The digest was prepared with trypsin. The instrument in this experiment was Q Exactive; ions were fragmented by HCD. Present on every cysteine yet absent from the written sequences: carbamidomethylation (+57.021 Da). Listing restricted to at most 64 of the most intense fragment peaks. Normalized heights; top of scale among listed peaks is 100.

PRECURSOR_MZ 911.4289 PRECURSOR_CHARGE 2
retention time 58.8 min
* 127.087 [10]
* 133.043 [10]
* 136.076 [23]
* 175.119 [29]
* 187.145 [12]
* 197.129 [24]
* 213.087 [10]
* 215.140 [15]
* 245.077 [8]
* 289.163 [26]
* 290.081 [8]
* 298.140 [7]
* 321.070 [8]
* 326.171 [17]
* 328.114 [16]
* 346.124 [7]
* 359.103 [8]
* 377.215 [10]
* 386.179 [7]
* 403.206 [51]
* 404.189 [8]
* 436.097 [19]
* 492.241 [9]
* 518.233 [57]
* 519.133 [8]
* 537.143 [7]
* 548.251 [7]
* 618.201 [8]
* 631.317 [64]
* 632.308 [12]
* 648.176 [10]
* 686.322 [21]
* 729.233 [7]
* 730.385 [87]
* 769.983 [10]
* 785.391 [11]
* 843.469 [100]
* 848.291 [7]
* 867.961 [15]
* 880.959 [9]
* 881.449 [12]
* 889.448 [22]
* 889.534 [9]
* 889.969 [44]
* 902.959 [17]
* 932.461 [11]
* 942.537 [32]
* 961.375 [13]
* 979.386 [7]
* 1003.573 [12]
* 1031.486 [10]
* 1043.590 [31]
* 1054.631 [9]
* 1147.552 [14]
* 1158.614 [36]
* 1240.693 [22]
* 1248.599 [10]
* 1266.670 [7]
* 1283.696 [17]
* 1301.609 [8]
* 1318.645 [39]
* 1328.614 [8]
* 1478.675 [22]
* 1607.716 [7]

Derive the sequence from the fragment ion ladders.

Neutral mass 1820.843 Da (precursor m/z 911.4289, 2+).

y ions, from the C-terminus, starting at water plus a proton (19.018):
y1 175.119: +156.101 = R
y2 289.163: +114.044 = N
y3 403.206: +114.043 = N
y4 518.233: +115.027 = D
y5 631.317: +113.084 = L/I
y6 730.385: +99.068 = V
y7 843.469: +113.084 = L/I
y8 942.537: +99.068 = V
y9 1043.590: +101.053 = T
y10 1158.614: +115.024 = D
y11 1318.645: +160.031 = C(+57.02)
y12 1478.675: +160.030 = C(+57.02)
y13 1607.716: +129.041 = E
MH+ exceeds the last y ion by 214.13, corresponding to tentatively L/I + T, order unknown

Take a proton (1.007) as the start and read the b series from the N-terminus:
b2 215.140: +214.133 = tentatively L/I + T, order unknown
b ion 979.386: +764.246 = an open gap

These singly charged ions give only part of the sequence: [gap 214.133]ECCDTVLVLDNNR. Any L could be I.

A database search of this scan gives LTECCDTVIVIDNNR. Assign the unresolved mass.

214.133 Da is LT, whose residues add up to 214.132.
Calculated mass 1820.840 Da; observed 1820.843 Da.

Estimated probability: 0.99
Peak annotations: 133.043 immonium C(cam), 175.119 y1, 187.145 a2, 197.129 b2-H2O, 215.140 b2, 289.163 y2, 290.081 EC internal, 321.070 CC internal, 326.171 b3-H2O, 386.179 y3-NH3, 403.206 y3, 436.097 CCD internal, 518.233 y4, 537.143 CCDT internal, 631.317 y5, 730.385 y6, 843.469 y7, 942.537 y8, 961.375 b8-H2O, 979.386 b8, 1043.590 y9, 1158.614 y10, 1301.609 y11-NH3, 1318.645 y11, 1478.675 y12, 1607.716 y13